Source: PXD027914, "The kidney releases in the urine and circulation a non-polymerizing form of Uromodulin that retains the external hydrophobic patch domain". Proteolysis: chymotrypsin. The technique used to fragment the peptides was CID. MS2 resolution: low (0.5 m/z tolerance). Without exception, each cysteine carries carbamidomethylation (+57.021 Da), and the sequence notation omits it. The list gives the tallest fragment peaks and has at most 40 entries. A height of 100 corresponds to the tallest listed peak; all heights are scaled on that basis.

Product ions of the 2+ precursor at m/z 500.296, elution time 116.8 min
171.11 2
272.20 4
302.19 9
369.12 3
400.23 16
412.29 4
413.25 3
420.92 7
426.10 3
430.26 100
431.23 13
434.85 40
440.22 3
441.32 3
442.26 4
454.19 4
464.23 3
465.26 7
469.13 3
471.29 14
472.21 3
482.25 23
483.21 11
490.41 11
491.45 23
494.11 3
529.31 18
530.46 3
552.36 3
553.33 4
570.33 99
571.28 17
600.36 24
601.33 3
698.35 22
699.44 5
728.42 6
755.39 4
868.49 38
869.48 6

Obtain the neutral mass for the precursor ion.
Neutral mass: 998.577 Da; formula: (m/z − 1.00728) × 2.

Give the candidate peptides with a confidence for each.
SALQAVQGLL
Confidence: 99%

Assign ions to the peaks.
302.19 (y3+), 430.26 (y4+), 529.31 (y5+), 600.36 (y6+), 728.42 (y7+), 272.20 (b3+), 400.23 (b4+), 471.29 (b5+), 570.33 (b6+), 698.35 (b7+), 755.39 (b8+), 868.49 (b9+), 412.29 (y4-H2O+), 454.19 (b5-NH3+), 552.36 (b6-H2O+), 553.33 (b6-NH3+), 491.45 (precursor-H2O++), 431.23 (y4+ isotope), 472.21 (b5+ isotope), 530.46 (y5+ isotope), 571.28 (b6+ isotope), 601.33 (y6+ isotope), 699.44 (b7+ isotope), 869.48 (b9+ isotope)

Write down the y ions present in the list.
y3, y4, y5, y6 and y7.

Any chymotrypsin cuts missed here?
The chain stayed uncut after L3 and L9, which makes 2.